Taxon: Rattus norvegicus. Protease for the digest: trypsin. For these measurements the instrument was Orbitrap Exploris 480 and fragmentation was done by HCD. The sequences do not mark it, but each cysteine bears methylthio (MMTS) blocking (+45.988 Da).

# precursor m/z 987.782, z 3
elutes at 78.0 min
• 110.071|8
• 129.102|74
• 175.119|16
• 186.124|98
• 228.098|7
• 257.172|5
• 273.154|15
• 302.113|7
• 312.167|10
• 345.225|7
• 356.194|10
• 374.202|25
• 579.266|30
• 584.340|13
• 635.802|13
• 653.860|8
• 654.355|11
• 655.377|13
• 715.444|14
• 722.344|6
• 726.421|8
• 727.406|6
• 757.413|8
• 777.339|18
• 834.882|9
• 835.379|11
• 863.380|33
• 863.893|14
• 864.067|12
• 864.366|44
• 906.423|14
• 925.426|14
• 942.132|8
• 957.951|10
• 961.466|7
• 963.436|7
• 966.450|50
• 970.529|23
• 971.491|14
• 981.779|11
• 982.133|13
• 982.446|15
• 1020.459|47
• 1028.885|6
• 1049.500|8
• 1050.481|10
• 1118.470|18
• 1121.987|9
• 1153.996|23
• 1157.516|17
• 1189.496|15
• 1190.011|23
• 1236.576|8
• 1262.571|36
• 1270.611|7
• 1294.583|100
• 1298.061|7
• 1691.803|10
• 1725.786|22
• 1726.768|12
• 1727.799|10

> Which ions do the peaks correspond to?
y25²⁺	1294.583
GK internal	186.124
p-CH4SO³⁺	966.450
y10	1020.459
y8	864.366
y25-CH4SO²⁺	1262.571
y17²⁺	863.380
y11²⁺	579.266
b4	374.202
y22²⁺	1153.996
y17	1725.786
y21²⁺	1118.470
y7	777.339
y11	1157.516
y1	175.119
SGK internal	273.154
y23²⁺	1189.496
b6	584.340
y12²⁺	635.802
b7	655.377
y16²⁺ 13C	835.379
p-H2O³⁺	981.779
b4-H2O	356.194
y16²⁺	834.882
y22-CH4SO²⁺	1121.987
b8	726.421
imm H	110.071
b21²⁺	1049.500
b12	1236.576
y3	345.225
y9	963.436
y12	1270.611
b3-H2O	228.098

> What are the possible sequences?
TSGKPIAATM[+15.9949]CIGPEGDLHGVSPGECAVR, 0.99

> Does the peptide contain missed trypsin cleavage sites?
Missed cleavages: none.

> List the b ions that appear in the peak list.
b4, b6, b7, b8, b12 and b21.